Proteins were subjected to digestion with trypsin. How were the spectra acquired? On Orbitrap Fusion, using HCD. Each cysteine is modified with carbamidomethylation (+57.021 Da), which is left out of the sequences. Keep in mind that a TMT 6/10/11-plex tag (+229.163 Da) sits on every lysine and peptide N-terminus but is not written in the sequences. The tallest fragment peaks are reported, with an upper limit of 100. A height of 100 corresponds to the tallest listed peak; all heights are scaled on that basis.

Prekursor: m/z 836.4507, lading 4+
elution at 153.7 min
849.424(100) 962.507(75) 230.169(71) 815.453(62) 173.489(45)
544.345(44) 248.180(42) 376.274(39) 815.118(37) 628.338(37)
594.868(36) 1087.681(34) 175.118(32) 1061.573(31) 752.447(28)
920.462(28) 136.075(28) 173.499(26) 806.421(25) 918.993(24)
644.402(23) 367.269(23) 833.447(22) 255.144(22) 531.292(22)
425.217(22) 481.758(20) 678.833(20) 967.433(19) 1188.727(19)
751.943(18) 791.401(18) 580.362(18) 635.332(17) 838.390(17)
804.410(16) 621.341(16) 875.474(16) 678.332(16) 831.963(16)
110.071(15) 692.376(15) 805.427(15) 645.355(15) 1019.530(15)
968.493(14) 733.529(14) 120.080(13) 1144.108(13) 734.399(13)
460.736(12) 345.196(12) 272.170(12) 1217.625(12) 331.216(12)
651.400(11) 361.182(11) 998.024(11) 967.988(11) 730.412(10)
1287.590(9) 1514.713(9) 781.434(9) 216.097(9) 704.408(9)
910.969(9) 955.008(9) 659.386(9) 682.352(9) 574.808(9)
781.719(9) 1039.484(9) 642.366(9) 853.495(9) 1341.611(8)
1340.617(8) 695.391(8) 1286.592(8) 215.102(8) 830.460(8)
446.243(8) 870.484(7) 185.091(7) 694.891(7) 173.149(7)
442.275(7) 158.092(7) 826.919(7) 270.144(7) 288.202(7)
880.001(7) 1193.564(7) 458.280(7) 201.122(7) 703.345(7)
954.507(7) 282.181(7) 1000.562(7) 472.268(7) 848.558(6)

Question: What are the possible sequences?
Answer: QNYVDLVSSLSASSCSQVTPAADKK (99%)

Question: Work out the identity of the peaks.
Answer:
immonium Y 136.075
tag ion 230.169
int. TPA 270.144
y2++ 367.269
y1+ 376.274
b2+ 472.268
y6++ 544.345
y7++ 594.868
b3+ 635.332
y8++ 644.402
y2+ 733.529
b4+ 734.399
y10++ 751.943
y10++ M+1 752.447
y11++ 831.963
y3+ 848.558
b5+ 849.424
y12++ 875.474
y13++ 918.993
y14++ 954.507
y14++ M+1 955.008
b6+ 962.507
y15++ 998.024
b7+ 1061.573
y6+ 1087.681
y7+ 1188.727
b9-H2O+ 1217.625

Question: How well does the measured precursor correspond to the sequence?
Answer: The deviation from the calculated m/z of 836.4509 is -0.3 ppm.

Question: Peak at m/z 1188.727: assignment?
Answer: m/z 1188.727 is identified as y7+, representing the last 7 residues (TPAADKK), charge 1+.

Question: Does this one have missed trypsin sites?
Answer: Missed sites: 1, after K24.